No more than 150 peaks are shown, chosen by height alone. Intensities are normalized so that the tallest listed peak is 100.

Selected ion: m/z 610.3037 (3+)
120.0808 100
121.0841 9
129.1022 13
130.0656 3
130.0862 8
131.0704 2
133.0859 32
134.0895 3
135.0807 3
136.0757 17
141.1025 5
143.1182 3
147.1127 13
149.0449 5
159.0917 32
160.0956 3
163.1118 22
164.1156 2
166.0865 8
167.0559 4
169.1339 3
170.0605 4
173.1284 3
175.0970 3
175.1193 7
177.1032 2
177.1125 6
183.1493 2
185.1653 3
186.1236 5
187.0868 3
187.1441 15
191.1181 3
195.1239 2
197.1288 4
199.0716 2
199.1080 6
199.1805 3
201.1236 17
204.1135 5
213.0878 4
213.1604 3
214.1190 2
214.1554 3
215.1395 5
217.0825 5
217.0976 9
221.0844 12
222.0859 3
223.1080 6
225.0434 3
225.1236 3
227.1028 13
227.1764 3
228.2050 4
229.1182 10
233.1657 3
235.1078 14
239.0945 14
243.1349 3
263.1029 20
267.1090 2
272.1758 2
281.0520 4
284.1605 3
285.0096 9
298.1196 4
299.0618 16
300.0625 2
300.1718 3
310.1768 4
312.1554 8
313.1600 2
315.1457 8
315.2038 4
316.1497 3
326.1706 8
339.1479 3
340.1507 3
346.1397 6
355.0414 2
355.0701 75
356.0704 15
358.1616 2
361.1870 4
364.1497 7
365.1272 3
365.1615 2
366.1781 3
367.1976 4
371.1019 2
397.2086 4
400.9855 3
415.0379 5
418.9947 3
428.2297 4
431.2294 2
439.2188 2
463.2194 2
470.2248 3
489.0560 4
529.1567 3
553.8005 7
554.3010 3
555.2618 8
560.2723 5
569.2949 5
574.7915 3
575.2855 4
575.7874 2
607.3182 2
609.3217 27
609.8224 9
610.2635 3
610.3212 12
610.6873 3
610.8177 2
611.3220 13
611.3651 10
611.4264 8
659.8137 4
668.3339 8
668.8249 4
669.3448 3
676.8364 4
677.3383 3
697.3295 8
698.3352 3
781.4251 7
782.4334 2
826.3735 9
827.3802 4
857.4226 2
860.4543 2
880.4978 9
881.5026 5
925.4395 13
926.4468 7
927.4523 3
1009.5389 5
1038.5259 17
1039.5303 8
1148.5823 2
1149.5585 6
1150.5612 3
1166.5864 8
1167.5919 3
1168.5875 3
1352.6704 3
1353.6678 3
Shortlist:
* FDTLWQLVEHYSYK (prob. 99%)
PTMs: none
Precursor error: +3.3 ppm
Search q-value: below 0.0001
Protein's organism: Homo sapiens
Order not fixed by the main ion series: F1-D2
Assignments: 147.1127 y1; 310.1768 y2; 397.2086 y3; 199.1080 y3^2; 560.2723 y4; 697.3295 y5; 826.3735 y6; 925.4395 y7; 1038.5259 y8; 1166.5864 y9; 1352.6704 y10; 676.8364 y10^2; 263.1029 b2; 364.1497 b3; 129.1022 y1-H2O; 130.0862 y1-NH3; 1148.5823 y9-H2O; 1149.5585 y9-NH3; 574.7915 y9-H2O^2; 575.2855 y9-NH3^2; 346.1397 b3-H2O; 235.1078 a2; 366.1781 internal VEH; 428.2297 internal LWQ; 120.0808 imm(F); 136.0757 imm(Y); 159.0917 imm(W); 121.0841 imm(F) iso1; 160.0956 imm(W) iso1; 575.7874 y9-NH3^2 iso1; 677.3383 y10^2 iso1; 698.3352 y5 iso1; 827.3802 y6 iso1; 926.4468 y7 iso1; 927.4523 y7 iso2; 1039.5303 y8 iso1; 1150.5612 y9-NH3 iso1; 1167.5919 y9 iso1; 1168.5875 y9 iso2; 1353.6678 y10 iso1

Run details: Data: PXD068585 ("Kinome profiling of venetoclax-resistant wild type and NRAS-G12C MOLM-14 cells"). The sample was prepared from Homo sapiens. The digestion used trypsin. For these measurements the instrument was Q Exactive HF and fragmentation was done by HCD.